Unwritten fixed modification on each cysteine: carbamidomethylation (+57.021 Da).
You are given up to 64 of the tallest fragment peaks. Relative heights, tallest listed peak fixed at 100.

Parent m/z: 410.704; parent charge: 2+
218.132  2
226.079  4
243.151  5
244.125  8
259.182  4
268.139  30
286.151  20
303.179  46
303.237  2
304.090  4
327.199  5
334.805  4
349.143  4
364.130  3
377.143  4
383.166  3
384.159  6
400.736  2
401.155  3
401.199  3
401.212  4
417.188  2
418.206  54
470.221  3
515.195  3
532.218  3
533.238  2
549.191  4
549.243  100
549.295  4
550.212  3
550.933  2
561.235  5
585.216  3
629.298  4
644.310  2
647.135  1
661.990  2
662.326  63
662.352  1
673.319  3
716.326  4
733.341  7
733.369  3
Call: SALMDGAR 99%
Theoretical neutral mass: 819.3909 Da; Bond coverage: 5 of 7; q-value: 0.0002; Source protein: Zinc-dependent metalloprotease, MMP subfamily 2 (CCNA_03467, A0A0H3CF07); Protein positions: 317-324; Order not shown by the fragments: G6-R8
Interpreted peaks: 286.151 y3-NH3, 303.179 y3, 418.206 y4, 532.218 y5-NH3, 549.243 y5, 662.326 y6, 733.369 y7

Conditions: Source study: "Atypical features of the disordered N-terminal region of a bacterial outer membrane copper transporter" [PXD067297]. Organism: Caulobacter vibrioides NA1000. Experimental condition: strain: NA1000; medium: PYE. Cleavage enzyme: trypsin. The instrument in this experiment was timsTOF Pro.